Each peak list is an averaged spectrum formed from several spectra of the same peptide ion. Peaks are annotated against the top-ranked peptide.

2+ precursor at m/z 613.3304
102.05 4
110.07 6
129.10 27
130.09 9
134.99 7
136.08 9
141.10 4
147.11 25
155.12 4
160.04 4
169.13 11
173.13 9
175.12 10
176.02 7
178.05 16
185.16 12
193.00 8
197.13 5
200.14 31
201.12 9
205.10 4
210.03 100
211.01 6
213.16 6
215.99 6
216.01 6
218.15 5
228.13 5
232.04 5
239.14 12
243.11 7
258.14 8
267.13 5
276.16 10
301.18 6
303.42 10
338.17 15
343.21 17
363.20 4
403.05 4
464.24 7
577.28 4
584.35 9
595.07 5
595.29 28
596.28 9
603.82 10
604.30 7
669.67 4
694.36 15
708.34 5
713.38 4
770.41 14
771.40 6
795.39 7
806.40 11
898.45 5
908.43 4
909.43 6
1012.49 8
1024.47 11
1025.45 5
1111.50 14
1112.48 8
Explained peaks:
mz,ion
175.12,y1
343.21,y3
584.35,y6
713.38,y7
770.41,y8
898.45,y9
213.16,b2
185.16,a2
604.30,p-H2O^2
102.05,immonium E
Rank 1: VIN[+0.9840]QGEGAIPAR
Confidence: 70%
Could also be: VINQ[+0.9840]GEGAIPAR, 15%
Species: Escherichia coli

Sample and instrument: Sample origin: Escherichia coli. How were the ions fragmented? By HCD.